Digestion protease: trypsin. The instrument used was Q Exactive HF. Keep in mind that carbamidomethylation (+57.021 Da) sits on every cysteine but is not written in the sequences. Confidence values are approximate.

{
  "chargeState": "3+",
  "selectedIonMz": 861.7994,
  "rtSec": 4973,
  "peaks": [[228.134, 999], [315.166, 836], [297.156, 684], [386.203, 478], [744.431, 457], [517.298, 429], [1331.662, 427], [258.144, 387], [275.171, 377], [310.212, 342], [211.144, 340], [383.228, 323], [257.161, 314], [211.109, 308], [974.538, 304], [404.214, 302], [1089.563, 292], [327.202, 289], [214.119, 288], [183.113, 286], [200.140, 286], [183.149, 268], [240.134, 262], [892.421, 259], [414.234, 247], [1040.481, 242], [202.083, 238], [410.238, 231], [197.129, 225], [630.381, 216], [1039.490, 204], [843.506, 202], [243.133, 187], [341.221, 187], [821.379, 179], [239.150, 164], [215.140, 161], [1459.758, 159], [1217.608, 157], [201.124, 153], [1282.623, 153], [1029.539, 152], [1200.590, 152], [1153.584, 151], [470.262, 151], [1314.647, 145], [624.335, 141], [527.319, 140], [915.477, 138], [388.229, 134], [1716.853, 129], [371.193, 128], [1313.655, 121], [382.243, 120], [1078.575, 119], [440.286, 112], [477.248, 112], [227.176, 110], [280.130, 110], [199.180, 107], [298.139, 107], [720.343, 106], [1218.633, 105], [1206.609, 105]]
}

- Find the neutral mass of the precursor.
  Computed: 2582.376 Da. Method: (m/z − 1.00728) × 3.

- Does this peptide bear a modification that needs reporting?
  No, none to report.

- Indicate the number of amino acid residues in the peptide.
  The peptide is 22 residues long.

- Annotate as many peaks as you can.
  int(SL-H2O) (183.113) | int(LL-CO) (199.180) | a2 (200.140) | int(SL) (201.124) | int(NS) (202.083) | b2-NH3 (211.109) | int(VN) (214.119) | int(LE-CO) (215.140) | int(LL) (227.176) | b2 (228.134) | int(LE) (243.133) | y2-H2O (257.161) | y2-NH3 (258.144) | y2 (275.171) | b3-H2O (297.156) | b3-NH3 (298.139) | b3 (315.166) | int(LVN) (327.202) | int(NLL) (341.221) | int(LEQ) (371.193) | y3-H2O (386.203) | y3 (404.214) | b4-H2O (410.238) | int(NSLV) (414.234) | int(LVNL) (440.286) | int(NLLE) (470.262) | y4 (517.298) | b5 (527.319) | b6-NH3 (624.335) | y5 (630.381) | y6 (744.431) | y15^2 (915.477) | y8 (974.538) | y18^2 (1078.575) | y9 (1089.563) | y10-NH3 (1200.590) | y11-H2O (1313.655) | y11-NH3 (1314.647) | y11 (1331.662) | y12 (1459.758) | y14 (1716.853)

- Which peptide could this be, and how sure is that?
  INSLVNLLEQKNQDMVNLLEQK
Confidence: firm
Probably co-isolated: VPLVSTADFKEIELFATNECLGK [z=3] - b2 (197.129) | b3 (310.212) | y4 (477.248) | y7 (821.379) | y8 (892.421) | y9 (1039.490)